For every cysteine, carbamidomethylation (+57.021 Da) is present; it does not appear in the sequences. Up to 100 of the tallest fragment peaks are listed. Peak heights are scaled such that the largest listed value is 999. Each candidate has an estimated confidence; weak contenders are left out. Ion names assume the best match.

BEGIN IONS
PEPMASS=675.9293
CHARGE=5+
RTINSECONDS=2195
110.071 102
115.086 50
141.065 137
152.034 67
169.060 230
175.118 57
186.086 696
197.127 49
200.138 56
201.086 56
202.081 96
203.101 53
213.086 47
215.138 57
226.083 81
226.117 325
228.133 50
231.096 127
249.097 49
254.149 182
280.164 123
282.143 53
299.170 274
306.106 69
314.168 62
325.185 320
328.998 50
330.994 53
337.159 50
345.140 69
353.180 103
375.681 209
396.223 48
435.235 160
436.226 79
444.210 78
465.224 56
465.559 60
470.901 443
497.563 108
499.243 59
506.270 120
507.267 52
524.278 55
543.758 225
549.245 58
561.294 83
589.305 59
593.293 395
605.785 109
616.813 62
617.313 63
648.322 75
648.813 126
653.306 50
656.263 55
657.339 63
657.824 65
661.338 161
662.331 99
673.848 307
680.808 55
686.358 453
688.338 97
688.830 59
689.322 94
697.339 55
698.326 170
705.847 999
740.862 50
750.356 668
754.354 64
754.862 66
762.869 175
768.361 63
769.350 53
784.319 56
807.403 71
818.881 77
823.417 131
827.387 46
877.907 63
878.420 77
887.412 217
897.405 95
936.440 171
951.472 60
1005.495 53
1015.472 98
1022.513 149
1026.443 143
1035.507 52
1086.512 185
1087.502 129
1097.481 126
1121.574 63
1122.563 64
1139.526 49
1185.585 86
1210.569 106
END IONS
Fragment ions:
mz,ion
175.118,y1 +R
435.235,y3 +PY
506.270,y4 +A
653.306,y5 +M[Oxidation]
750.356,y6 +P
375.681,y6(2+)
887.412,y7 +H
444.210,y7(2+)
1015.472,y8 +Q
1086.512,y9 +A
543.758,y9(2+)
1185.585,y10 +V
593.293,y10(2+)
705.847,y12(2+) +PQ
470.901,y12(3+)
762.869,y13(2+) +N
827.387,y14(2+) +E
877.907,y15(2+) +T
186.086,b2 +AN
299.170,b3 +L
499.243,b5 +AE
1005.495,b9
698.326,b13(2+)
754.862,b14(2+) +L
589.305,y5-CH4SO
686.358,y6-CH4SO
823.417,y7-CH4SO
951.472,y8-CH4SO
1022.513,y9-CH4SO
1121.574,y10-CH4SO
561.294,y10-CH4SO(2+)
648.813,y11-NH3(2+)
673.848,y12-CH4SO(2+)
697.339,y12-NH3(2+)
754.354,y13-NH3(2+)
818.881,y14-NH3(2+)
169.060,b2-NH3
282.143,b3-NH3
353.180,b4-NH3
689.322,b13-H2O(2+)
197.127,internal-LT-H2O
200.138,internal-NL-CO
201.086,internal-AE
203.101,internal-TE-CO
213.086,internal-TE-H2O
215.138,internal-LT
226.117,internal-PQ
228.133,internal-NL
231.096,internal-TE
314.168,internal-LAE
325.185,internal-PQV
337.159,internal-AQH
345.140,internal-TEN
396.223,internal-PQVA
436.226,internal-VAQH
507.267,internal-IQHQ
524.278,internal-PQVAQ
661.338,internal-PQVAQH
110.071,immonium H
Shortlist: {"ANLAEIQHQSTSDLLTENPQVAQHPM[Oxidation]APYR": "near certain, 99%"}
Modified residues: oxidation on M26
Theoretical neutral mass: 3374.6314 Da
Precursor mass error: -6.3 ppm
Share of listed intensity explained: 74%
Bonds covered: 19 of 29
Protein match: RIB43A-like with coiled-coils protein 1 (RIBC1, Q8N443)
Position in protein: 239-268
Observed mass: 3374.610 Da

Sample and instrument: Species sampled: Homo sapiens. The digestion used trypsin. The method of fragmentation was HCD.